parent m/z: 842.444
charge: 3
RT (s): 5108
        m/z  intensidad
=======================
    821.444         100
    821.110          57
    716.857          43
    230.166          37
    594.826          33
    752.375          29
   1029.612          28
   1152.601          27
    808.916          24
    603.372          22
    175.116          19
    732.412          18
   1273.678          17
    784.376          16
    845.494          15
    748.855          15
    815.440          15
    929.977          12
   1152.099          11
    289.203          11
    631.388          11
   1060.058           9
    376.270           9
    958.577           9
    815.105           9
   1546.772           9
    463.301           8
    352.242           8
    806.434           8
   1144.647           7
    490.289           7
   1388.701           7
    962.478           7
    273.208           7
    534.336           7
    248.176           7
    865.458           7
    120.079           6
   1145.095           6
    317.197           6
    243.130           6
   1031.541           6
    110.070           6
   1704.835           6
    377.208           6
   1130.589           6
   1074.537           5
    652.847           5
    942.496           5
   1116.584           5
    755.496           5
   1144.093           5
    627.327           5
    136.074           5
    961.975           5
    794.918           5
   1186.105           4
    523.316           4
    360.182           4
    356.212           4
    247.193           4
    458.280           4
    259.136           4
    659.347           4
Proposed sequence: (tmt)-SM(ox)K(tmt)GTGTDEDALIEILTTR
Probability correct: 99%
PTMs: a TMT 6/10/11-plex tag on the N-terminus, oxidation on M2 and a TMT 6/10/11-plex tag on K3 | Calculated monoisotopic mass: 2524.3460 Da | Intensity explained: 54% | Bond coverage: 15 of 18 | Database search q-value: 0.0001 | Protein: Annexin A3 (Anxa3, O35639) | Species: Mus musculus | Order taken from the database: G4-T5, G6-T7
Peak labels:
| m/z | ion |
|---|---|
| 821.444 | precursor-CH4SO+++ M+1 |
| 821.110 | precursor-CH4SO+++ |
| 230.166 | whole tag |
| 1029.612 | y9+ |
| 603.372 | y5+ |
| 175.116 | y1+ |
| 732.412 | y6+ |
| 1273.678 | y11+ |
| 784.376 | b11++ |
| 845.494 | y7+ |
| 748.855 | b10++ |
| 289.203 | a1+ |
| 958.577 | y8+ |
| 1546.772 | y14+ |
| 1144.647 | y10+ |
| 490.289 | y4+ |
| 1388.701 | y12+ |
| 962.478 | b14++ M+1 |
| 317.197 | b1+ |
| 1031.541 | y17++ |
| 1704.835 | y16+ |
| 377.208 | y3+ |
| 1116.584 | b17-H2O++ |
| 961.975 | b14++ |
| 360.182 | y3-NH3+ |
| 356.212 | internal LIE |
| 259.136 | y2-NH3+ |

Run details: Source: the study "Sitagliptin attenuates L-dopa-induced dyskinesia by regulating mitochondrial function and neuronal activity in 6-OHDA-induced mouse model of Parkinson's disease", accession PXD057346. Species of origin: Mus musculus. Striatal proteins digested on S-Trap with trypsin/LysC, TMT 11-plex labelled, pooled, high-pH reversed-phase fractionated into 24 fractions; nanoLC on C18 with Orbitrap Exploris 240 plus FAIMS Pro (CV -45/-60), HCD MS/MS. The sample: run type: fraction series; material: striatum; mixed conditions: vehicle + L-dopa and sitagliptin + L-dopa; fraction: fraction 01. The proteins had been digested by trypsin. The spectra come from Orbitrap Exploris 240, and fragmentation was by HCD.